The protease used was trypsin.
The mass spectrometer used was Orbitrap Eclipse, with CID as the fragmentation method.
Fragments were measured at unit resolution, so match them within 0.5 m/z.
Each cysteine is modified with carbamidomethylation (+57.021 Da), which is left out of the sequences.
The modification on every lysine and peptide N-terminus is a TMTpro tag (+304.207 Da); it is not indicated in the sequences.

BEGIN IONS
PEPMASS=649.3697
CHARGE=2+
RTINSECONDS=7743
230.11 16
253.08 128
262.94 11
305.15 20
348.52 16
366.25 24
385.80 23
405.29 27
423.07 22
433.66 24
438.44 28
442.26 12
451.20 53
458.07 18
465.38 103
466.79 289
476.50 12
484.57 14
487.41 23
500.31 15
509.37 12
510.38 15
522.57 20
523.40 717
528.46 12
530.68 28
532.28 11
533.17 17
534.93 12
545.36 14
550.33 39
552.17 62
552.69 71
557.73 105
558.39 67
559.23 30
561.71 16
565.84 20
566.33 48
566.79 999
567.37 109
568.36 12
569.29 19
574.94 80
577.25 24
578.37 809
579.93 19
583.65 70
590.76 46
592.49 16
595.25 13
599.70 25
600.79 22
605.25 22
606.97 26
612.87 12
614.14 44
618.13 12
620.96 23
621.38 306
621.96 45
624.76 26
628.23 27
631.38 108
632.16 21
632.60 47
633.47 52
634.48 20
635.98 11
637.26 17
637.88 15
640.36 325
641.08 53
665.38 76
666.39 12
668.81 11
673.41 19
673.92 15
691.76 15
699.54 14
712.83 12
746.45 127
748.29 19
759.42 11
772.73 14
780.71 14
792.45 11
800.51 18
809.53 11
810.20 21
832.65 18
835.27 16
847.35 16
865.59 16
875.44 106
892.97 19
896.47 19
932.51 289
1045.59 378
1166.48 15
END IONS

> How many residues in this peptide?
9 residues long.

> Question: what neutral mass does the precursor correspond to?
1296.725 Da, obtained as 2 × (m/z − 1.00728).

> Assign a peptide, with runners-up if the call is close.
QSILEGLSF, probability 99%

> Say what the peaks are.
- 253.08: y2
- 366.25: y3
- 405.29: a1
- 552.17: y5
- 633.47: b3
- 634.48: b3 isotope
- 640.36: p-H2O 2+
- 665.38: y6
- 666.39: y6 isotope
- 746.45: b4
- 875.44: b5
- 932.51: b6
- 1045.59: b7

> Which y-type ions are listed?
y2, y3, y5 and y6.

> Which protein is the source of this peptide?
Constitutive coactivator of PPAR-gamma-like protein 1 (FAM120A, Q6A0A9), residues 838 to 846.

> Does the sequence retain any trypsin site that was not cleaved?
None.

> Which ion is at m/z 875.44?
That peak, m/z 875.44, is b5: the first 5 residues (QSILE), charge 1+.